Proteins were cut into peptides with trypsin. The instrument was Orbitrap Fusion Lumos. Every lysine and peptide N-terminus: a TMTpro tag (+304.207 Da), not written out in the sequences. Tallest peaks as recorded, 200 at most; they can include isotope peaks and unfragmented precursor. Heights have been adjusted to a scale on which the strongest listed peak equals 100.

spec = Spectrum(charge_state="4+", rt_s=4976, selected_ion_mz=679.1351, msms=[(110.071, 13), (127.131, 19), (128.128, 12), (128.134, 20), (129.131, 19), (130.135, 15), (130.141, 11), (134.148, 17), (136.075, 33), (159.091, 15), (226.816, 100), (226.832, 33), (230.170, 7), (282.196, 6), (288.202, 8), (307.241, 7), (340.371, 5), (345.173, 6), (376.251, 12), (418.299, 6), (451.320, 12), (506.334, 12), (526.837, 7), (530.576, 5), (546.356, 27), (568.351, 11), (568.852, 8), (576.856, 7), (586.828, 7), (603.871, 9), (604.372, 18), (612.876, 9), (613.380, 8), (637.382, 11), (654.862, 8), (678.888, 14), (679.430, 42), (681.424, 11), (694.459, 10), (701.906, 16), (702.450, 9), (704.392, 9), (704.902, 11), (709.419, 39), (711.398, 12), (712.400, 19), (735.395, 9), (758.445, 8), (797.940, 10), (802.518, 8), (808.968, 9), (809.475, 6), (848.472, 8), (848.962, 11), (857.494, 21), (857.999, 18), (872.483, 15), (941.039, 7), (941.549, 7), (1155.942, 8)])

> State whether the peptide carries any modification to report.
No, there is none to report.

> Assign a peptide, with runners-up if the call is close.
ALGYYQPTIEFDLRPPPK (confidence 99%)

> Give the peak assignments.
mz,ion
127.131,reporter
128.128,reporter
128.134,reporter
129.131,reporter
130.135,reporter
130.141,reporter
134.148,reporter
136.075,imm(Y)
376.251,b1
451.320,y1
506.334,y6²⁺
546.356,b3
637.382,y8²⁺
681.424,a4
701.906,y9²⁺
709.419,b4
758.445,y10²⁺
808.968,y11²⁺
809.475,y11²⁺ 13C
857.494,y12²⁺
857.999,y12²⁺ 13C
872.483,b5

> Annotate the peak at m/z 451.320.
The identity of the m/z 451.320 peak is y1: the last residue (K), charge 1+.

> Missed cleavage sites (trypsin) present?
Zero.

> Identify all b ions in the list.
b1, b3, b4 and b5.

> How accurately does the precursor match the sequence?
Theoretical m/z 679.1357; mass error -0.9 ppm.